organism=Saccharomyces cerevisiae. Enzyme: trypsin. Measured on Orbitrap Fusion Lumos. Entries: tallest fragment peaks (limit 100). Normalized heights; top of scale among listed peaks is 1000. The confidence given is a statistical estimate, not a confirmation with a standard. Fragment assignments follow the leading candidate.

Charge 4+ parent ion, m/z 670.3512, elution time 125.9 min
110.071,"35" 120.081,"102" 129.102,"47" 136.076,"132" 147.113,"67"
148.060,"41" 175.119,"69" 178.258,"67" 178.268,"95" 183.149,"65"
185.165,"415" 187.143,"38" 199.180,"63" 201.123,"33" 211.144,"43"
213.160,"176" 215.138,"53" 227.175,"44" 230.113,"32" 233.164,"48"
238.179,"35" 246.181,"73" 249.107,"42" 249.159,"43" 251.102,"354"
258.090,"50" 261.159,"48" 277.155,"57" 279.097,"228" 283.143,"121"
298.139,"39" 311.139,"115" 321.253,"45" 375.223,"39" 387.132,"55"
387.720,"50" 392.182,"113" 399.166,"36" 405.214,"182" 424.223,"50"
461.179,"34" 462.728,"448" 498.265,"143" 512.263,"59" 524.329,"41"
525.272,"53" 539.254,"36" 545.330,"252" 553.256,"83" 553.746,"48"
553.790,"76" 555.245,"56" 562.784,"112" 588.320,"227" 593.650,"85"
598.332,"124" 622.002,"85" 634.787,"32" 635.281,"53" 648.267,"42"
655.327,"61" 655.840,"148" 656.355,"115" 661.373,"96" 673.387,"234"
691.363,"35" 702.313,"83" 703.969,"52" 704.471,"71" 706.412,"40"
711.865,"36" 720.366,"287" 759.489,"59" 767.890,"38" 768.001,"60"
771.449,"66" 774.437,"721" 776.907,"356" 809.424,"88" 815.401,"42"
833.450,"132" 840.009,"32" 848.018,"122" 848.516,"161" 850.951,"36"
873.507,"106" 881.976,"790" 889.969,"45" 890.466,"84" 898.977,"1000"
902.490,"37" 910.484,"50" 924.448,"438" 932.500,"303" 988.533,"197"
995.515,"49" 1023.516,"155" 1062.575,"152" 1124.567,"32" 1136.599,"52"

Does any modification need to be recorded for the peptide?
No.

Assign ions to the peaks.
175.119 [y1] | 524.329 [y4] | 910.484 [y7] | 598.332 [y10(2+)] | 655.840 [y11(2+)] | 720.366 [y12(2+)] | 776.907 [y13(2+)] | 833.450 [y14(2+)] | 881.976 [y15(2+)] | 588.320 [y15(3+)] | 932.500 [y16(2+)] | 622.002 [y16(3+)] | 1062.575 [y18(2+)] | 279.097 [b2] | 392.182 [b3] | 555.245 [b4] | 702.313 [b5] | 815.401 [b6] | 251.102 [a2] | 424.223 [internal IYF] | 525.272 [internal YFIT] | 110.071 [Imm-H] | 120.081 [Imm-F] | 136.076 [Imm-Y]

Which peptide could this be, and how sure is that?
{"DYIYFITPLLEDALTDRDLVHR": "99%"}

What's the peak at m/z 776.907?
The peak at m/z 776.907 is the ion y13(2+), which here means the last 13 residues (LEDALTDRDLVHR), charge 2+.

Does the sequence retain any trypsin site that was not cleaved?
The enzyme failed to cut after R17, giving a count of 1.